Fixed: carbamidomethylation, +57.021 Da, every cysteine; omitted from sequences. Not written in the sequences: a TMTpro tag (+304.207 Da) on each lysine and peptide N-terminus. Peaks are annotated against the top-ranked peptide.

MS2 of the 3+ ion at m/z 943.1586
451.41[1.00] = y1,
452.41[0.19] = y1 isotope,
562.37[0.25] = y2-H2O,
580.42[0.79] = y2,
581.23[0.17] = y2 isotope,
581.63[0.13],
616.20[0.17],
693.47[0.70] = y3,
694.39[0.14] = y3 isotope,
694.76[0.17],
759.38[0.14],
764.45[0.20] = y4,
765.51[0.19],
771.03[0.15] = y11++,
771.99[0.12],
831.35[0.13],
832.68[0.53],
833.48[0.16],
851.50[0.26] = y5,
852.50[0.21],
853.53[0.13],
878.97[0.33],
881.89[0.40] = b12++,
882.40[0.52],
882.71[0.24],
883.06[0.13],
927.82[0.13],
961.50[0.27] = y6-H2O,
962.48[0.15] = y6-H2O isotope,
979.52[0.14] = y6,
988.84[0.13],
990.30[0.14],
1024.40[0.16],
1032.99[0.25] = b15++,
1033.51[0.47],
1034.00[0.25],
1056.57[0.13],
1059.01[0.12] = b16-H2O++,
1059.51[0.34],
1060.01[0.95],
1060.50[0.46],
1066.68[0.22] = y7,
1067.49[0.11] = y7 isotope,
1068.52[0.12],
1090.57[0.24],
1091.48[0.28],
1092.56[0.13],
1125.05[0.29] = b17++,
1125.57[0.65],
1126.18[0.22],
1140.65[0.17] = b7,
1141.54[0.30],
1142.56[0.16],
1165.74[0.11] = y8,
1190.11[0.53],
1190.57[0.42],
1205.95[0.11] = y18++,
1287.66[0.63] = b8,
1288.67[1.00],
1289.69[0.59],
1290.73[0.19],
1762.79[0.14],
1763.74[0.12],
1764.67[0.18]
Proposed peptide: LGVENCYFPMFVSQSALEK [0.99]
Mods: only the fixed ones | Elemental formula: C116[13C]14H201N25[15N]4O36S2 | Theoretical neutral mass: 2826.4582 Da | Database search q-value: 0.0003 | Stretches of unproven order: G2-Y7, P9-F11

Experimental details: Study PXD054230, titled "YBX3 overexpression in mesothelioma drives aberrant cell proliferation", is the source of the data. The sample originates from Homo sapiens. The sample: material: cultured cells; mixed conditions: mesothelioma patient-derived cell lines 7T, 8T, 13T and healthy primary control cells. Proteins were digested with trypsin. The mass spectrometer used was Orbitrap Fusion Lumos, with CID as the fragmentation method. Fragment masses are of low resolution, good to about 0.5 m/z.